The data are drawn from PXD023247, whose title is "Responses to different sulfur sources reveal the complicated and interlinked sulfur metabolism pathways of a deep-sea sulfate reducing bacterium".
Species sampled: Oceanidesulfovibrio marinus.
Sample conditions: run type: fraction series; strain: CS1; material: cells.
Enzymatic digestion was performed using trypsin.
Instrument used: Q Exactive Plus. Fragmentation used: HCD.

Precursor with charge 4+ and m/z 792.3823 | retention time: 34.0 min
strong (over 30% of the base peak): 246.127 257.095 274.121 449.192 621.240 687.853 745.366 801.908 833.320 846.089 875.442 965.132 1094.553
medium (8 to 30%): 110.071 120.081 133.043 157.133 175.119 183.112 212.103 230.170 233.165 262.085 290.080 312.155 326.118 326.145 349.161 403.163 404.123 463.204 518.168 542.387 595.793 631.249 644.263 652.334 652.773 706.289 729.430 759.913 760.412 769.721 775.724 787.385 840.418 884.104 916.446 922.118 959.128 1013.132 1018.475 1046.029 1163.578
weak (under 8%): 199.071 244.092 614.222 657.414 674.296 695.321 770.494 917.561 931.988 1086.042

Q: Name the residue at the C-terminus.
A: The residue is arginine (R).

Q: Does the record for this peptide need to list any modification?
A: Yes. Modification entry: carbamidomethylation on C2, a TMT 6/10/11-plex tag on K18 and carbamidomethylation on C24.

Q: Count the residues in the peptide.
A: 25 amino acid residues.

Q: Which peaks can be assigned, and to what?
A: 175.12 is y(1), 449.19 is y(3), 621.24 is y(5), 833.32 is y(7), 595.79 is y(8)^2, 652.33 is y(9)^2, 687.85 is y(10)^2, 745.37 is y(11)^2, 801.91 is y(12)^2, 875.44 is y(13)^2, 931.99 is y(14)^2, 1046.03 is y(16)^2, 1094.55 is y(17)^2, 775.72 is y(18)^3, 846.09 is y(20)^3, 884.10 is y(21)^3, 922.12 is y(22)^3, 965.13 is y(23)^3, 1018.48 is y(24)^3, 274.12 is b(2), 403.16 is b(3), 631.25 is b(5), 652.77 is b(11)^2, 1086.04 is y(17)-NH3^2, 614.22 is b(5)-NH3, 644.26 is b(11)-NH3^2, 246.13 is a(2), 212.10 is internal NP, 244.09 is internal EN, 262.09 is internal C(cam)E-CO, 290.08 is internal C(cam)E, 326.15 is internal NNP, 349.16 is internal PNH, 404.12 is internal C(cam)EN, 463.20 is internal NPNH, 518.17 is internal C(cam)ENN, 542.39 is internal AIK(tmt), 657.41 is internal DAIK(tmt), 674.30 is internal PNHPNN, 110.07 is immonium H, 120.08 is immonium F, 133.04 is immonium C(cam), 230.17 is tag ion

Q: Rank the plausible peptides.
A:
#1 LC(cam)ENNPNHPNNIFIDAIK(tmt)PDGDNC(cam)R - near certain, 99%

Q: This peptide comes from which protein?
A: Adenylate kinase (adk, A0A6P1ZIH6), residues 128 to 152.

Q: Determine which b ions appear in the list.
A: b2, b3, b5 and b11.

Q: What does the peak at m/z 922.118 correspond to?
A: Peak at m/z 922.118, assigned y(22)^3: the last 22 residues (NNPNHPNNIFIDAIKPDGDNCR), charge 3+.